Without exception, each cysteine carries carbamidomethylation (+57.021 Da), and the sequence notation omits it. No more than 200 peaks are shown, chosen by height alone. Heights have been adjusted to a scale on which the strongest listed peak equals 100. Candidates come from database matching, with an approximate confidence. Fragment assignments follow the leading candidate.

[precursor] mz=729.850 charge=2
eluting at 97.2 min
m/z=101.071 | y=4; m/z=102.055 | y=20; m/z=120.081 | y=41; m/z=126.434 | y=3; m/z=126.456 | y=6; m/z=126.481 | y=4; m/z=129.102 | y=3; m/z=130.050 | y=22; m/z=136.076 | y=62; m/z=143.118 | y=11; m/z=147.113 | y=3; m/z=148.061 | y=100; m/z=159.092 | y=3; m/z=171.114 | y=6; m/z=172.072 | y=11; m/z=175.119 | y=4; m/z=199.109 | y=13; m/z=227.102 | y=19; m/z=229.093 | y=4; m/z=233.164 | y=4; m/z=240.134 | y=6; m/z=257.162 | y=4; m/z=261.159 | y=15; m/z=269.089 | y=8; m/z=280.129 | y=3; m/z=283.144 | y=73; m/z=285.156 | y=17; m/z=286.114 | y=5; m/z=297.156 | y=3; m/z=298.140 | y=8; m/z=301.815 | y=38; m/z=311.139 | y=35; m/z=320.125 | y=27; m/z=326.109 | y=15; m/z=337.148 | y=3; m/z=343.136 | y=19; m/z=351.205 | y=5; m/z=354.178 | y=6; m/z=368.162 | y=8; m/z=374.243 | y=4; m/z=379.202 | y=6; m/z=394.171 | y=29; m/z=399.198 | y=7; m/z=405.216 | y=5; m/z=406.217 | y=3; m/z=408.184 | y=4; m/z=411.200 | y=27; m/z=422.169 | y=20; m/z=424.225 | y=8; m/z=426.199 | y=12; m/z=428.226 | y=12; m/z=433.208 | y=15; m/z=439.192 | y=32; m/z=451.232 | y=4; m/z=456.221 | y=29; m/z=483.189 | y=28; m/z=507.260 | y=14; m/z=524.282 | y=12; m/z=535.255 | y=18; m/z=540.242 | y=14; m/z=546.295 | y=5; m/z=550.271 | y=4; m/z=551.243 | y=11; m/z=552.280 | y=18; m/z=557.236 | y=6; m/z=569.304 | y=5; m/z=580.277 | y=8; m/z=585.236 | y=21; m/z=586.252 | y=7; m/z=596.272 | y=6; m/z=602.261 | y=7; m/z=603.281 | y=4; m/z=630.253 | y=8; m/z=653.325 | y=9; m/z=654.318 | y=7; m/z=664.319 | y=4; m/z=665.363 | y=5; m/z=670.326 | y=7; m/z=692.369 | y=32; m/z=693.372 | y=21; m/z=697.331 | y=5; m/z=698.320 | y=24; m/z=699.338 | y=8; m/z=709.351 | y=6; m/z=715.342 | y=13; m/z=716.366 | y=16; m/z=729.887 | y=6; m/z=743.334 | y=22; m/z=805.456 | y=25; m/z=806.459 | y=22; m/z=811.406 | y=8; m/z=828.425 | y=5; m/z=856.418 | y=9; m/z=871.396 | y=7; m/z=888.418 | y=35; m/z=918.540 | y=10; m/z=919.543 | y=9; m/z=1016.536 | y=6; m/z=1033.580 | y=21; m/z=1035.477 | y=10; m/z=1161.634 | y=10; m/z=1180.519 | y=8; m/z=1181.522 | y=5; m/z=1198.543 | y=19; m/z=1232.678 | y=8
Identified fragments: 148.061 y1 +E, 603.281 y6, 716.366 y7 +L, 311.139 b2 +YF, 368.162 b3 +G, 483.189 b4 +D, 630.253 b5 +F, 743.334 b6 +L, 856.418 b7 +L, 1198.543 b11, 130.050 y1-H2O, 586.252 y6-NH3, 699.338 y7-NH3, 1180.519 b11-H2O, 283.144 a2, 602.261 a5, 715.342 a6, 828.425 a7, 285.156 int(LGN), 286.114 int(GNN), 320.125 int(FGD), 343.136 int(GNNG), 374.243 int(FLL), 399.198 int(LGNN), 433.208 int(GDFL), 102.055 immonium E, 120.081 immonium F, 136.076 immonium Y, 1181.522 b11-H2O isotope
Peptide: YFGDFLLGNNGIE
How sure: near certain, 99%
Alternatives: n/a
Mods: none | Molecular formula: C68H95N15O21 | Theoretical neutral mass: 1457.6827 Da | Bond coverage: 8 of 12 | Protein: Inactive metallocarboxypeptidase ECM14 (SMACR_07026, A0A8S8ZTP8) | Protein positions: 507-519 | Species: Sordaria macrospora | Cleavage: one end was not made by the enzyme | Residues the ladder does not order: Y1-F2, G8-G11

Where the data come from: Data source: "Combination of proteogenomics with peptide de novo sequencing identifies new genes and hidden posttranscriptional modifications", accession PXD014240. The origin of the sample is Sordaria macrospora. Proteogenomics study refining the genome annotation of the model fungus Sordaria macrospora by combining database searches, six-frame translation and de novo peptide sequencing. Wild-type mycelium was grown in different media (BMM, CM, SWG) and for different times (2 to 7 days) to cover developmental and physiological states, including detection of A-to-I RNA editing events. Conditions of this sample: strain: R19027 (wild type); genotype: wild type; genome: PRJNA391581; material: mycelium; time: 7 days; medium: BMM liquid medium; method: trypsin digestion, pH 8. Proteins were subjected to digestion with trypsin.